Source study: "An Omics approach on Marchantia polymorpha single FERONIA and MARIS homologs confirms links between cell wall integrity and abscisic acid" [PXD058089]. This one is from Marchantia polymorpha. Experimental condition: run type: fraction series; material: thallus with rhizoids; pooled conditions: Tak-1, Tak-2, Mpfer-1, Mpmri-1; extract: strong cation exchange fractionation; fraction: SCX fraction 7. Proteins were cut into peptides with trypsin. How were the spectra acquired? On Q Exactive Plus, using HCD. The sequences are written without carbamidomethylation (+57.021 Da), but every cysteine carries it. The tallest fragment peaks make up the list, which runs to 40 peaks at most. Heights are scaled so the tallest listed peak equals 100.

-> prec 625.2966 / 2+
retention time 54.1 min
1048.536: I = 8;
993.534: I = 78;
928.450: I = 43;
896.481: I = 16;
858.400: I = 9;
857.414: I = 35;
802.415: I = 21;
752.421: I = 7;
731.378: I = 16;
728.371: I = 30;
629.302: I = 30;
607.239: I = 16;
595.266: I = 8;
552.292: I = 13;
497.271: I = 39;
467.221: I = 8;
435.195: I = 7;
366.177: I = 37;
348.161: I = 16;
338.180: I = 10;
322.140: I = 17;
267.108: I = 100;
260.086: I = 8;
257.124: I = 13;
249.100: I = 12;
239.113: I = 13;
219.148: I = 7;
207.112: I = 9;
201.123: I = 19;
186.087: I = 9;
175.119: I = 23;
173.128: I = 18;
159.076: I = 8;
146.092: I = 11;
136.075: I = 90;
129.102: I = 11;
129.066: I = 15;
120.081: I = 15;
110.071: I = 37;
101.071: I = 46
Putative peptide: TGYAEVYQYR, very strong
Molecular formula: C57H80N14O18
Precursor mass error: +0.9 ppm
Measured neutral mass: 1248.579 Da
Stretches of unproven order: T1-G2, Y7-Q8
Ion assignments:
imm Y 136.075
imm Q 101.071
y7 928.450
y6 857.414
y5 728.371
y4 629.302
y1 175.119
b3 322.140
y2 338.180
b2 159.076